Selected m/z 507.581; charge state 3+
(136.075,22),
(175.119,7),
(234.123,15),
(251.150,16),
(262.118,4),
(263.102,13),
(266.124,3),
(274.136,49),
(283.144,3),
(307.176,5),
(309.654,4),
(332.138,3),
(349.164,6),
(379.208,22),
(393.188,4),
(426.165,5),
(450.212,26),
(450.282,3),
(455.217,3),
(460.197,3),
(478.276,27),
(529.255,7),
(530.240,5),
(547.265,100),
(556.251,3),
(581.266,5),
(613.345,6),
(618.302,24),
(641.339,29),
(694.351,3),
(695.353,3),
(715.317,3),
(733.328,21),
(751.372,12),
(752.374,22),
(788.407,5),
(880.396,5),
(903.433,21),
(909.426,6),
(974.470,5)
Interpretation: LHQVYFDAPTC[Propionamide]R (strong, 90%)
PTMs: propionamide on C11
Elemental formula: C68H101N19O19S
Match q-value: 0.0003
Measured neutral mass: 1519.721 Da
Labelled peaks:
imm(Y)	136.075
y1	175.119
b2	251.150
internal-FD	263.102
internal-HQ	266.124
y4++	274.136
y5++	309.654
y2-NH3	332.138
y2	349.164
b3	379.208
internal-YFD	426.165
y3	450.212
a4	450.282
b4	478.276
y4-H2O	529.255
y4-NH3	530.240
y4	547.265
a5	613.345
y5	618.302
b5	641.339
y6-H2O	715.317
y6	733.328
b6	788.407
y7	880.396
b7	903.433
b8	974.470

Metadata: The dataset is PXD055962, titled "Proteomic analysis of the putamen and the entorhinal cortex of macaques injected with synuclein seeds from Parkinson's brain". The sample: organism: Papio (baboon). The digesting enzyme was trypsin. Instrument and fragmentation method: Orbitrap Fusion Lumos, HCD.